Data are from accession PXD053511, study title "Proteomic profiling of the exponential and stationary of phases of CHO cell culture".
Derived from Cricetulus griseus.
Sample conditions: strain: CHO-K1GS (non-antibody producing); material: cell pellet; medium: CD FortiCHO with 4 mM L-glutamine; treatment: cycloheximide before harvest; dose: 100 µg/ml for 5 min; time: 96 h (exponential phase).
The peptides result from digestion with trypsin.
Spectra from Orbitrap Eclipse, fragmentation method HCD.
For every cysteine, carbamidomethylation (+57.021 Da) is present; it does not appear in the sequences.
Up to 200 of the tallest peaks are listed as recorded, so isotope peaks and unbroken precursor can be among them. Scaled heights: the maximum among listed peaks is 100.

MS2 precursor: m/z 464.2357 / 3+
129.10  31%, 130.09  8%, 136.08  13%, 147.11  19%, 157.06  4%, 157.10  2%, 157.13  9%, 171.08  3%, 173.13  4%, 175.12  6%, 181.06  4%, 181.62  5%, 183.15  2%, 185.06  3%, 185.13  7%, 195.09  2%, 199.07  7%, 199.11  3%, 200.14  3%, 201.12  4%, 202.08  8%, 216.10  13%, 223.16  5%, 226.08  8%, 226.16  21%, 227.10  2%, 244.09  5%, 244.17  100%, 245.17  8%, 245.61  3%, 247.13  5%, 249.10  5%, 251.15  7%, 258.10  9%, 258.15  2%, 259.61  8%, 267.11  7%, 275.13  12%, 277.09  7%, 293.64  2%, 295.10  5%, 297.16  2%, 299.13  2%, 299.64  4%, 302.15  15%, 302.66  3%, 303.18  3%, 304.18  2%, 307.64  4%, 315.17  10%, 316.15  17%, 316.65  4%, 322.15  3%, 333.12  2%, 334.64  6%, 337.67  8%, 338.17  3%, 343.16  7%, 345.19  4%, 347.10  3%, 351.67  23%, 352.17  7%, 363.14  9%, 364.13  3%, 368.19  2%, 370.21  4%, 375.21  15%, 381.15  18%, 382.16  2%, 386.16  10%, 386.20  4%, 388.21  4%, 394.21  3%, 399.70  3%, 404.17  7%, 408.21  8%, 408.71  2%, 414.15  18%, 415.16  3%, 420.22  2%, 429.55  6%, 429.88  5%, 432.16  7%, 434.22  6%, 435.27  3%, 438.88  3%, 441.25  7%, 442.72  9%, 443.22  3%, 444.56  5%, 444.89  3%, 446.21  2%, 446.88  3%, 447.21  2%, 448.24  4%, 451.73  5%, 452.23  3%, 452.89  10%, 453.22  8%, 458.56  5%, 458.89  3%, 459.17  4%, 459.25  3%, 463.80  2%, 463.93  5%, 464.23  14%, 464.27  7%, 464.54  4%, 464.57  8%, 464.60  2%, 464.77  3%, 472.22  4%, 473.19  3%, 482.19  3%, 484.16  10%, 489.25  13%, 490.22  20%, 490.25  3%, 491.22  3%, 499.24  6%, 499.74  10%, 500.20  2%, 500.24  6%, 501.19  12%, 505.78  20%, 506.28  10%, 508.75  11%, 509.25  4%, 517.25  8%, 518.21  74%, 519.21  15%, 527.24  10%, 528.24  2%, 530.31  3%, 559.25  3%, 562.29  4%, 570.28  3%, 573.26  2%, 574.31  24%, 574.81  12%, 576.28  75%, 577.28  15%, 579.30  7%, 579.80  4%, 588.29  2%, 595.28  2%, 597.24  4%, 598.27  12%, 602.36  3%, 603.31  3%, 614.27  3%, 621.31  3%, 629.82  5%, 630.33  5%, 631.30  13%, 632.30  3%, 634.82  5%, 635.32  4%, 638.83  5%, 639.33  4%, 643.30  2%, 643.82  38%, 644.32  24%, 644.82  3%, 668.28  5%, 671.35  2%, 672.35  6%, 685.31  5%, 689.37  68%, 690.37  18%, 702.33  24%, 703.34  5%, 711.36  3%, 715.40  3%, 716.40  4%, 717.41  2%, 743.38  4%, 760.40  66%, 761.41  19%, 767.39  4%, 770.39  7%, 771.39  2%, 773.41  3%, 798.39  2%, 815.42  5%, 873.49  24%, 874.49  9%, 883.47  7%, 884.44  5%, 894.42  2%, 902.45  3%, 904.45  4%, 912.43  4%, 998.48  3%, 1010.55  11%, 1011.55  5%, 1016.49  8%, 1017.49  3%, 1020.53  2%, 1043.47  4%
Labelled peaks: 147.11 y(1); 244.17 y(2); 375.21 y(3); 489.25 y(4); 576.28 y(5); 689.37 y(6); 345.19 y(6) 2+; 760.40 y(7); 873.49 y(8); 1010.55 y(9); 505.78 y(9) 2+; 574.31 y(10) 2+; 638.83 y(11) 2+; 244.09 b(2); 381.15 b(3); 518.21 b(4); 259.61 b(4) 2+; 631.30 b(5); 316.15 b(5) 2+; 702.33 b(6); 351.67 b(6) 2+; 815.42 b(7); 408.21 b(7) 2+; 902.45 b(8); 451.73 b(8) 2+; 1016.49 b(9); 508.75 b(9) 2+; 129.10 y(1)-H2O; 130.09 y(1)-NH3; 226.16 y(2)-H2O; 472.22 y(4)-NH3; 559.25 y(5)-NH3; 671.35 y(6)-H2O; 743.38 y(7)-NH3; 629.82 y(11)-H2O 2+; 226.08 b(2)-H2O; 363.14 b(3)-H2O; 364.13 b(3)-NH3; 500.20 b(4)-H2O; 501.19 b(4)-NH3; 614.27 b(5)-NH3; 307.64 b(5)-NH3 2+; 685.31 b(6)-NH3; 343.16 b(6)-NH3 2+; 798.39 b(7)-NH3; 399.70 b(7)-NH3 2+; 884.44 b(8)-H2O; 442.72 b(8)-H2O 2+; 998.48 b(9)-H2O; 499.74 b(9)-H2O 2+; 216.10 a(2); 490.22 a(4); 458.56 precursor-NH3 3+; 464.23 precursor 3+; 157.13 internal IA-CO; 173.13 internal LS-CO; 185.13 internal IA; 201.12 internal LS; 202.08 internal SN; 223.16 internal HI-CO; 247.13 internal HH-CO; 249.10 internal EH-H2O; 251.15 internal HI; 267.11 internal EH; 275.13 internal HH; 297.16 internal LSN-H2O; 315.17 internal LSN; 333.12 internal SNM; 386.16 internal EHH-H2O; 386.20 internal ALSN; 388.21 internal HHI; 404.17 internal EHH; 446.21 internal LSNM; 459.25 internal HHIA; 245.17 y(2) 13C; 316.65 b(5) 2+ 13C; 352.17 b(6) 2+ 13C; 382.16 b(3) 13C; 408.71 b(7) 2+ 13C; 443.22 b(8)-H2O 2+ 13C; 452.23 b(8) 2+ 13C; 458.89 precursor-NH3 3+ 13C; 464.57 precursor 3+ 13C; 490.25 y(4) 13C; 491.22 a(4) 13C; 500.24 b(9)-H2O 2+ 13C; 506.28 y(9) 2+ 13C; 509.25 b(9) 2+ 13C; 519.21 b(4) 13C; 574.81 y(10) 2+ 13C; 577.28 y(5) 13C; 630.33 y(11)-H2O 2+ 13C; 632.30 b(5) 13C; 639.33 y(11) 2+ 13C; 690.37 y(6) 13C; 703.34 b(6) 13C; 761.41 y(7) 13C; 874.49 y(8) 13C; 1011.55 y(9) 13C; 1017.49 b(9) 13C
Best hit: NEHHIALSNMPK
How sure: high, 99%
Mods: none
Calculated mass: 1389.6823 Da
Explained intensity: 70%
Backbone bonds with an ion: 11 of 11
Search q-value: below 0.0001
Neutral mass: 1389.685 Da